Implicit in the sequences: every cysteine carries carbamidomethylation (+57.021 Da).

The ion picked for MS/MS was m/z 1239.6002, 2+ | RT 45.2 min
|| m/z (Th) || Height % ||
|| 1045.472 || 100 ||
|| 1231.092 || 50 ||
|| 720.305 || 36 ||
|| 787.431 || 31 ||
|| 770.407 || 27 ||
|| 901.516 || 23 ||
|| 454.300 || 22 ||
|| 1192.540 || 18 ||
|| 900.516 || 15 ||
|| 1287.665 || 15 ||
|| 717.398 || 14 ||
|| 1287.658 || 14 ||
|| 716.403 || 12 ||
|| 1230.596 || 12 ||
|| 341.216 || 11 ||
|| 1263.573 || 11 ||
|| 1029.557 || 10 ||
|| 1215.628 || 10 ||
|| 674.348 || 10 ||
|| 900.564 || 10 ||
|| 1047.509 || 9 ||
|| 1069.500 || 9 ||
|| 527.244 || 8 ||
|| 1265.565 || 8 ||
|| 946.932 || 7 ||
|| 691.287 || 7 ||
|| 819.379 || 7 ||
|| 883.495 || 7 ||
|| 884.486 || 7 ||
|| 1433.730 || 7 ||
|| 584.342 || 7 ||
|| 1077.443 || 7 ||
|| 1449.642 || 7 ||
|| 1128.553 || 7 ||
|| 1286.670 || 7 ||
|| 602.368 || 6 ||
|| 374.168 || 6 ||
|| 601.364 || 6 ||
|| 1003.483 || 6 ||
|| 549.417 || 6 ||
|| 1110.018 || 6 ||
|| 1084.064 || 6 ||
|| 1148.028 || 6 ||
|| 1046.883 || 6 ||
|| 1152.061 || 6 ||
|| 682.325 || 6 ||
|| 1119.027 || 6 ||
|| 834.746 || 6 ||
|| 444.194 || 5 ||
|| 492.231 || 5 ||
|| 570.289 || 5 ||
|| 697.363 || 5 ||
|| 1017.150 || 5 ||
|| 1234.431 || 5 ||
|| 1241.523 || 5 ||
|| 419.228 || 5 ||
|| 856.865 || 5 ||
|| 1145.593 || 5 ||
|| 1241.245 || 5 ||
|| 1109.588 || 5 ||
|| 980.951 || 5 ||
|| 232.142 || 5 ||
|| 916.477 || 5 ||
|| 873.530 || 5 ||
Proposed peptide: QIVLFDAIEDAAFPEVNNMEGR (very strong, 99%)
Calculated mass: 2477.1897 Da
Error: -1.5 ppm
Matched intensity: 62%
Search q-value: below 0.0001
Residues whose order the peaks leave open: Q1-I2, D10-A11, P14-E15, M19-E20, G21-R22
Annotated peaks: 232.142 is y2; 492.231 is y4; 720.305 is y6; 819.379 is y7; 1045.472 is y9; 1192.540 is y10; 1263.573 is y11; 1449.642 is y13; 1069.500 is y19++; 1119.027 is y20++; 341.216 is b3; 454.300 is b4; 601.364 is b5; 716.403 is b6; 787.431 is b7; 900.516 is b8; 1029.557 is b9; 1215.628 is b11; 1286.670 is b12; 1433.730 is b13; 1110.018 is y20-H2O++; 584.342 is b5-NH3; 770.407 is b7-NH3; 883.495 is b8-NH3; 1230.596 is p-H2O++; 1231.092 is p-NH3++; 374.168 is internal-FPE

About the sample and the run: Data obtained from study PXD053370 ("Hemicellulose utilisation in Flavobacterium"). The origin of the sample is Flavobacterium sp. F52. Cultures harvested at mid-late growth, lysed by boiling in LDS buffer, single SDS-PAGE gel band excised, reduced/alkylated, trypsin digested; nanoLC-ESI-MS/MS on Orbitrap Fusion, 60 min gradient, 25 cm column; MaxQuant LFQ. Experimental condition: strain: DSM2064 (UW101); material: whole cells; medium: minimal A medium with xyloglucan. Protease used: trypsin. Mass spectrometer: Orbitrap Fusion.